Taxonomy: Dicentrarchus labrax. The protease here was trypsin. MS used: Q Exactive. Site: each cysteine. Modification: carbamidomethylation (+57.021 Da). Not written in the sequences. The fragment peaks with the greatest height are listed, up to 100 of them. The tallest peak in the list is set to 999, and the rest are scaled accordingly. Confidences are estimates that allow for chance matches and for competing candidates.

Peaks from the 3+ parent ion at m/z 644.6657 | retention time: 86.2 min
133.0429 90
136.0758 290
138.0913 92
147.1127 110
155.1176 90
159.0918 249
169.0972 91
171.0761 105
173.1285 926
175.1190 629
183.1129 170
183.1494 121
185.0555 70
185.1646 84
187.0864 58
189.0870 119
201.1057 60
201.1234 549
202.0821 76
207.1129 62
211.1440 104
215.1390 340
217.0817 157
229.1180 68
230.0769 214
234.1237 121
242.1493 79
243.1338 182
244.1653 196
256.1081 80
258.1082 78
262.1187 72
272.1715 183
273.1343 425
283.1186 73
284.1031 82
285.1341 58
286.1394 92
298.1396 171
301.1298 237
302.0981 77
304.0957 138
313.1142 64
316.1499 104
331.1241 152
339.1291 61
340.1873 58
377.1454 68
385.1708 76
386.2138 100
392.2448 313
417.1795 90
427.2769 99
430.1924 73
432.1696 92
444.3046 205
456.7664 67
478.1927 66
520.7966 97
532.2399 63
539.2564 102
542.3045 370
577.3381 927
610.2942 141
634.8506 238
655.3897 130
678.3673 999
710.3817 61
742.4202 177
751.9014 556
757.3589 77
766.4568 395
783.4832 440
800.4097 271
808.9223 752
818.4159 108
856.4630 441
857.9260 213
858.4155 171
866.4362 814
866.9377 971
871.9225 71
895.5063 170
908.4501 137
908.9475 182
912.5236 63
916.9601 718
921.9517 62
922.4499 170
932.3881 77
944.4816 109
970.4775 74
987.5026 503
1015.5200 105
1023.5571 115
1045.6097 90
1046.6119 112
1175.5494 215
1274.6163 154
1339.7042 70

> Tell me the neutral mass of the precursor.
The neutral mass is 1930.975 Da, from (m/z − 1.00728) × 3.

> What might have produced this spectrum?
VTDNFSDLQEPLELRR
Match confidence: 99%

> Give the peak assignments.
{"175.1190": "y1 +R", "444.3046": "y3 +LR", "783.4832": "y6 +PLE", "392.2448": "y6 2+", "912.5236": "y7 +E", "456.7664": "y7 2+", "520.7966": "y8 2+ +Q", "577.3381": "y9 2+ +L", "634.8506": "y10 2+ +D", "678.3673": "y11 2+ +S", "751.9014": "y12 2+ +F", "808.9223": "y13 2+ +N", "866.4362": "y14 2+ +D", "916.9601": "y15 2+ +T", "201.1234": "b2 +VT", "316.1499": "b3 +D", "430.1924": "b4 +N", "427.2769": "y3-NH3", "766.4568": "y6-NH3", "895.5063": "y7-NH3", "1023.5571": "y8-NH3", "800.4097": "y13-NH3 2+", "857.9260": "y14-NH3 2+", "908.4501": "y15-NH3 2+", "183.1129": "b2-H2O", "298.1396": "b3-H2O", "173.1285": "a2", "183.1494": "internal PL-CO", "189.0870": "internal TD-CO", "202.0821": "internal DN-CO", "211.1440": "internal PL", "215.1390": "internal LE-CO", "217.0817": "internal TD", "229.1180": "internal DL", "230.0769": "internal DN", "234.1237": "internal NF-CO", "242.1493": "internal LQ", "243.1338": "internal LE", "258.1082": "internal QE", "262.1187": "internal NF", "313.1142": "internal TDN-H2O", "331.1241": "internal TDN", "340.1873": "internal EPL", "377.1454": "internal DNF", "478.1927": "internal TDNF", "866.9377": "y14 2+ 13C", "908.9475": "y15-NH3 2+ 13C"}

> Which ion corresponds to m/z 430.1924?
The peak at m/z 430.1924 is assigned to b4, which represents the first 4 residues (VTDN), charge 1+.

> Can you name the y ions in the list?
y1, y3, y6, y7, y8, y9, y10, y11, y12, y13, y14 and y15.

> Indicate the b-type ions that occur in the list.
b2, b3 and b4.

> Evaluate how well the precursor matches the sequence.
The mass error is +0.2 ppm, as the calculated m/z is 644.6656.